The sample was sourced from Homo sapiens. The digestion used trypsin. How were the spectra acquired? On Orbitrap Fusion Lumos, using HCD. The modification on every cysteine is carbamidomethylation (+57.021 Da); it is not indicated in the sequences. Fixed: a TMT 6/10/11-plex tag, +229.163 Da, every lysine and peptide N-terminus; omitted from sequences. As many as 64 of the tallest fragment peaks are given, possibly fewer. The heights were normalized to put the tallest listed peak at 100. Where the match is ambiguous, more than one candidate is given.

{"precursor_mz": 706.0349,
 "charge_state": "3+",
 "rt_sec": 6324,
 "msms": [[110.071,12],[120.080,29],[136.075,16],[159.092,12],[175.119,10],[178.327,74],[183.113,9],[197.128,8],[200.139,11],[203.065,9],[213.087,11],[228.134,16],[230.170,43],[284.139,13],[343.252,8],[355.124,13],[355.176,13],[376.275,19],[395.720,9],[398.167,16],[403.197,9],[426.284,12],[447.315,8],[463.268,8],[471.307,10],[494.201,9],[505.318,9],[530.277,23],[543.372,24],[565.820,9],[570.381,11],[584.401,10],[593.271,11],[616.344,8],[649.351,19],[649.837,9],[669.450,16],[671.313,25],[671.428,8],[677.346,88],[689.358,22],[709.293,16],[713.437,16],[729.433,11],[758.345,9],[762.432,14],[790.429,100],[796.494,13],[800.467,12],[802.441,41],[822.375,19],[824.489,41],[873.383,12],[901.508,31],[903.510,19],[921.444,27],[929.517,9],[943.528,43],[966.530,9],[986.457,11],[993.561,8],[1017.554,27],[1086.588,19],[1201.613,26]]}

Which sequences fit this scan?
DGAGFLINLIDSPGHVDF
ID confidence: 0.99
Next best: none found

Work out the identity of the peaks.
imm. H = 110.071 | imm. F = 120.080 | whole tag = 230.170 | b4+ = 530.277 | a5+ = 649.351 | y6+ = 671.313 | b5+ = 677.346 | y7+ = 758.345 | a6+ = 762.432 | b6+ = 790.429 | y8+ = 873.383 | b7+ = 903.510 | y9+ = 986.457 | b8+ = 1017.554

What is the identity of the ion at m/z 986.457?
Ion y9+ is the peak at m/z 986.457: the last 9 residues (IDSPGHVDF), charge 1+.

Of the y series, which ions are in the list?
y6, y7, y8 and y9.

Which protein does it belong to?
Elongation factor 2 (EEF2, P13639), residues 94 to 111.

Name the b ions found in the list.
b4, b5, b6, b7 and b8.